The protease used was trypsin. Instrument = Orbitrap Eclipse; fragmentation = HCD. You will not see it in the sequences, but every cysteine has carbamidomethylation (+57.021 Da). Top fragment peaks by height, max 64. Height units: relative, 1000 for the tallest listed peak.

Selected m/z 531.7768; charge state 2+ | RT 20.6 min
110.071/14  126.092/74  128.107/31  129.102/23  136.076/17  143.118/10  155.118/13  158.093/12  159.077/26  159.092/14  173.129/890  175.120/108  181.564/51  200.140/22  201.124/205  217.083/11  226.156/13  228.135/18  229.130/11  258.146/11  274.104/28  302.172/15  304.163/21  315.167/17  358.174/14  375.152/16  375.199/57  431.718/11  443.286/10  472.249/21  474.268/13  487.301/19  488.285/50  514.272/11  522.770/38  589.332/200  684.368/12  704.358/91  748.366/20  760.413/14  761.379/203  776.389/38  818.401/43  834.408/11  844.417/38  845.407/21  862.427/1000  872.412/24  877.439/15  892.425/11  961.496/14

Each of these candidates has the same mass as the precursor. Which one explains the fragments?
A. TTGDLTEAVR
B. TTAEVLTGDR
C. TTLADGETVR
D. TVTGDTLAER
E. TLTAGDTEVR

D. A count of matched b and y ions gives 4 for A, 2 for B, 2 for C, 12 for D and 2 for E.

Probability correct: 0.99
Peak labels: y(8) (862.43) | a(2) (173.13) | b(2) (201.12) | y(7) (761.38) | y(5) (589.33) | y(1) (175.12) | y(6) (704.36) | y(3) (375.20) | y(4) (488.29) | precursor-H2O²⁺ (522.77) | y(8)-H2O (844.42) | internal-TGD (274.10) | internal-TG (159.08) | y(9)-H2O²⁺ (472.25) | y(8)-NH3 (845.41) | y(2) (304.16) | internal-TGDT (375.15) | b(3) (302.17) | y(3)-NH3 (358.17) | y(9) (961.50) | y(1)-NH3 (158.09) | y(8)²⁺ (431.72) | internal-VTG (258.15) | internal-DT (217.08)